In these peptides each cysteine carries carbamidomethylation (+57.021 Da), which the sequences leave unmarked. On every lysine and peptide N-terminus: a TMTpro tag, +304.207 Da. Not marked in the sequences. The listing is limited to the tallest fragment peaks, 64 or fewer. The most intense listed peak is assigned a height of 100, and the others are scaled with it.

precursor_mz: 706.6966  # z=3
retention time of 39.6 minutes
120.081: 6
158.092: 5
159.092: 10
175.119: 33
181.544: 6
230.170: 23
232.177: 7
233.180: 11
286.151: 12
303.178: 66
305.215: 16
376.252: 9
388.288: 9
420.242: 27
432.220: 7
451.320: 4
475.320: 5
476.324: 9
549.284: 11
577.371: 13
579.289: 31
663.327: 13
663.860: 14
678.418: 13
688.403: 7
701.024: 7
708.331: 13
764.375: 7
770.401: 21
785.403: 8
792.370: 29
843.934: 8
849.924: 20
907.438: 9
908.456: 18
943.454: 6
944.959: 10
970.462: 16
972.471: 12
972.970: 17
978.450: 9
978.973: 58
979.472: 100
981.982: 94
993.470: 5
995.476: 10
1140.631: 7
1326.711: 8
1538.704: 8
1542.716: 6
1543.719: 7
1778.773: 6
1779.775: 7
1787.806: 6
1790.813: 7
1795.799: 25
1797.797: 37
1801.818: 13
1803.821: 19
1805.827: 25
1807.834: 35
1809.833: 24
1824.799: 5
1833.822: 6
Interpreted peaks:
175.119 → y1
303.178 → y2
432.220 → y3
579.289 → y4
708.331 → y5
1140.631 → y6
1326.711 → y7
663.860 → y7++
785.403 → y9++
849.924 → y10++
420.242 → b1
549.284 → b2
663.327 → b3
792.370 → b4
978.450 → b5
770.401 → b7++
843.934 → b8++
908.456 → b9++
158.092 → y1-NH3
286.151 → y2-NH3
764.375 → a4
701.024 → parent-NH3+++
120.081 → imm F
159.092 → imm W
305.215 → intact tag
Best candidate: DENEWKEFEQR
Certainty: firm, 99%
Also possible: none in contention
Elemental formula: C81[13C]14H142N20[15N]4O30
Precursor mass error: +0.2 ppm
Share of listed intensity explained: 37%
Organism: Mus musculus
Measured neutral mass: 2117.068 Da

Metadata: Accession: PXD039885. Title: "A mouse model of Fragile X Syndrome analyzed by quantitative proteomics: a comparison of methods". Species sampled: Mus musculus. Sample details: material: cerebellum; tmt mix: wild type and Fmr1 knockout. enzyme=trypsin. Tandem mass spectra were obtained on Orbitrap Eclipse by means of HCD fragmentation.